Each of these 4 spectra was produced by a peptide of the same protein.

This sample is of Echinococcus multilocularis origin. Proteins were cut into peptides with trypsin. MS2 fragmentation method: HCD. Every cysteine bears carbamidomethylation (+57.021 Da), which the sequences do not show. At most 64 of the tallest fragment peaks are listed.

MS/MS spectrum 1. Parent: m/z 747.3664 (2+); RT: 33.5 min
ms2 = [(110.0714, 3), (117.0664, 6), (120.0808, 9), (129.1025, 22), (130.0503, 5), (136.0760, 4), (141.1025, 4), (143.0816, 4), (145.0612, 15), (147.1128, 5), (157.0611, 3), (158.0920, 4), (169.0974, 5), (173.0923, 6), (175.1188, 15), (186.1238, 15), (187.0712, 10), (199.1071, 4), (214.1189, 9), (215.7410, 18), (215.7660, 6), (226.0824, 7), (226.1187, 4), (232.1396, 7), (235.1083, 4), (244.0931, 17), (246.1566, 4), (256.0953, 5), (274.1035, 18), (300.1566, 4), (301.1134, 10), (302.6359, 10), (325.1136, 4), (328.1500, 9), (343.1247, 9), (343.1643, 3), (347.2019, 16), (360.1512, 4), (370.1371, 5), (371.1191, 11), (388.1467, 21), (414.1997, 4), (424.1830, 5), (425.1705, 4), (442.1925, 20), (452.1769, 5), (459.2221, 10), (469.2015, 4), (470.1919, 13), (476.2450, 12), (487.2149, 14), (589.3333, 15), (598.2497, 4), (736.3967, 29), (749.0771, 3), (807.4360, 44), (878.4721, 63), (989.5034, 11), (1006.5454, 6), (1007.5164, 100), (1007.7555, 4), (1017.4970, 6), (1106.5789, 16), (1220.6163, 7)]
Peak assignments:
175.1188	y1
246.1566	y2
347.2019	y3
476.2450	y4
589.3333	y5
736.3967	y6
807.4360	y7
878.4721	y8
1007.5164	y9
1106.5789	y10
1220.6163	y11
145.0612	b2
274.1035	b3
388.1467	b4
487.2149	b5
158.0920	y1-NH3
459.2221	y4-NH3
989.5034	y9-H2O
256.0953	b3-H2O
370.1371	b4-H2O
371.1191	b4-NH3
469.2015	b5-H2O
470.1919	b5-NH3
598.2497	b6-H2O
117.0664	a2
360.1512	a4
143.0816	int. AA
173.0923	int. TA
186.1238	int. NV-CO
187.0712	int. GE
214.1189	int. NV
226.0824	int. EN-H2O
244.0931	int. EN
300.1566	int. VEA
301.1134	int. GEN
343.1643	int. ENV
414.1997	int. NVEA
120.0808	Imm-F
Ranked matches:
#1 SGENVEAAFLETAR (confidence 0.99)

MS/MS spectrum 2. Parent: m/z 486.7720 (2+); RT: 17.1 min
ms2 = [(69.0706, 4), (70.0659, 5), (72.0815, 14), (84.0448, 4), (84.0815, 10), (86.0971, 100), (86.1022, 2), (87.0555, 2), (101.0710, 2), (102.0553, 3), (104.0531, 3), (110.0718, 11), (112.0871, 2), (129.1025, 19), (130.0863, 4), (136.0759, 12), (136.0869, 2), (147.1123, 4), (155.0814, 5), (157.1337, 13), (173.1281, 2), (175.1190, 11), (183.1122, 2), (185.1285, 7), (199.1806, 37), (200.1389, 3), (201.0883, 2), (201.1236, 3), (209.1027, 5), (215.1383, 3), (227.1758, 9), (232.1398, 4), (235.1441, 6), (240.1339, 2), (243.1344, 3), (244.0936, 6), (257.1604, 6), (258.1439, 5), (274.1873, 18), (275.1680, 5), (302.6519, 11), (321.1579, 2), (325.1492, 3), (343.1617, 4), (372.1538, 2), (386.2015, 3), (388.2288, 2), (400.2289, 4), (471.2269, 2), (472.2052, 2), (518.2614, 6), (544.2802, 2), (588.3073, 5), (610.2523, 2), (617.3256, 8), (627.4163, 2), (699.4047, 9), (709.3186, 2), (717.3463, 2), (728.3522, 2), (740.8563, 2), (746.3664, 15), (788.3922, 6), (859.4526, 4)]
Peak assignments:
147.1123	y1
275.1680	y2
518.2614	y4
617.3256	y5
746.3664	y6
859.4526	y7
227.1758	b2
129.1025	y1-H2O
130.0863	y1-NH3
257.1604	y2-H2O
258.1439	y2-NH3
386.2015	y3-H2O
728.3522	y6-H2O
199.1806	a2
215.1383	int. IE-CO
243.1344	int. IE
244.0936	int. NE
325.1492	int. EVN-H2O
343.1617	int. EVN
372.1538	int. NEQ
472.2052	int. EVNE
72.0815	Imm-V
84.0448	Imm-E-H2O
84.0815	Imm-K-NH3
86.0971	Imm-L/I
87.0555	Imm-N
101.0710	Imm-Q
102.0553	Imm-E
Ranked matches:
#1 IIEVNEQK (confidence 0.99)

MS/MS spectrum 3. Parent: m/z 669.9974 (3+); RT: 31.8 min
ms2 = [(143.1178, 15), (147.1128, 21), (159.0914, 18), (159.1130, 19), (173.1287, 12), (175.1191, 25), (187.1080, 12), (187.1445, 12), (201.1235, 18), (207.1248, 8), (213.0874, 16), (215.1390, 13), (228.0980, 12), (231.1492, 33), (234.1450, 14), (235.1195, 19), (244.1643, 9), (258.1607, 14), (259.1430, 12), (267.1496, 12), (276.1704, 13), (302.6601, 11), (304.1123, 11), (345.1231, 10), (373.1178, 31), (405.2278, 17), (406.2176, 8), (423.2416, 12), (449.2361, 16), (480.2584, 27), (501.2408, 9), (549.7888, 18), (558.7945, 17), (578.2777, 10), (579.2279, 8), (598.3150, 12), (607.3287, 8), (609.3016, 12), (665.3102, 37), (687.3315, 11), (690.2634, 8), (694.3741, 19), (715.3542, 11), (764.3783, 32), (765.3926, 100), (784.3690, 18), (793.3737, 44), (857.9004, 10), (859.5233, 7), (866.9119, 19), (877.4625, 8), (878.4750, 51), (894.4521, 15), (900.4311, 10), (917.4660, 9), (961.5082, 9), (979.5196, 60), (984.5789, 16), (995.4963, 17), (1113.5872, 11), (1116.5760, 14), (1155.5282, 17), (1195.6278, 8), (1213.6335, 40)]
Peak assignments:
175.1191	y1
480.2584	y4
609.3016	y5
765.3926	y7
878.4750	y8
979.5196	y9
1116.5760	y10
558.7945	y10++
1213.6335	y11
607.3287	y11++
687.3315	y12++
793.3737	y14++
276.1704	b2
423.2416	b3
866.9119	b15++
961.5082	y9-H2O
549.7888	y10-H2O++
1195.6278	y11-H2O
598.3150	y11-H2O++
784.3690	y14-H2O++
258.1607	b2-H2O
259.1430	b2-NH3
405.2278	b3-H2O
406.2176	b3-NH3
857.9004	b15-H2O++
187.1445	int. TI-CO
207.1248	int. PH-CO
213.0874	int. PD
215.1390	int. TI
235.1195	int. PH
373.1178	int. PDC
Ranked matches:
#1 KFFPDCPHTIGVEFGTR (confidence 0.99)
Further peaks fit a co-eluting peptide: LSDSSGKLELTIVSEGSASK [z=3] - y1 147.1128, b2 201.1235, y2 234.1450, y5 449.2361, y6 578.2777, y7 665.3102, y8 764.3783, y9 877.4625

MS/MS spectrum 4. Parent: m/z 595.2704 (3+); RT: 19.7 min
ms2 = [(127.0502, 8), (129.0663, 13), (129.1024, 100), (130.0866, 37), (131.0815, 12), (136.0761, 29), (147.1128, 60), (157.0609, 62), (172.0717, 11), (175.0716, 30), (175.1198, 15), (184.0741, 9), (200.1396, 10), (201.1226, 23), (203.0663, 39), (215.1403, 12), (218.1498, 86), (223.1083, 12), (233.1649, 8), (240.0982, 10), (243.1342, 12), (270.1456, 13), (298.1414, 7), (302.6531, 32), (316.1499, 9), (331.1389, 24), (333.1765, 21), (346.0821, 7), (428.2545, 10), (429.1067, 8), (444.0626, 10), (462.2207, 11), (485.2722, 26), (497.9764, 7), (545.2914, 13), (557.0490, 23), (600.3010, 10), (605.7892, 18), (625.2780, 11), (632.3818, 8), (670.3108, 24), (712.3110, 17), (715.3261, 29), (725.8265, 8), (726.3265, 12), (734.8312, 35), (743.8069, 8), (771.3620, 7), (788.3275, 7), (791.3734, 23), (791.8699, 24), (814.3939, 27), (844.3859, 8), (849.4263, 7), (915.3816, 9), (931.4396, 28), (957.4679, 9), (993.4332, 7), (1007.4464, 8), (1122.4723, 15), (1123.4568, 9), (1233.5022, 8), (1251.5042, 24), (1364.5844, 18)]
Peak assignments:
147.1128	y1
218.1498	y2
333.1765	y3
462.2207	y4
625.2780	y5
712.3110	y6
605.7892	y10++
670.3108	y11++
734.8312	y12++
791.3734	y13++
203.0663	b2
316.1499	b3
129.1024	y1-H2O
130.0866	y1-NH3
200.1396	y2-H2O
201.1226	y2-NH3
725.8265	y12-H2O++
298.1414	b3-H2O
175.0716	a2
215.1403	int. LE-CO
243.1342	int. LE
136.0761	Imm-Y
726.3265	y12-H2O++ M+1
791.8699	y13++ M+1
Ranked matches:
#1 SDLEEQRDVSYEDAK (confidence 0.99)
Further peaks fit a co-eluting peptide: GNGFVDDGPPSK [z=2] - b2 172.0717, y5 485.2722, y6 600.3010, y7 715.3261, y8 814.3939

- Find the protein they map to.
  Ras-related protein Rab-14 (EmuJ_000449500, A0A068Y4P5).

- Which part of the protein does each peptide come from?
  KFFPDCPHTIGVEFGTR (74-90), IIEVNEQK (91-98), SDLEEQRDVSYEDAK (165-179), SGENVEAAFLETAR (196-209).

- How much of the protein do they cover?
  21% (54 of 262 residues).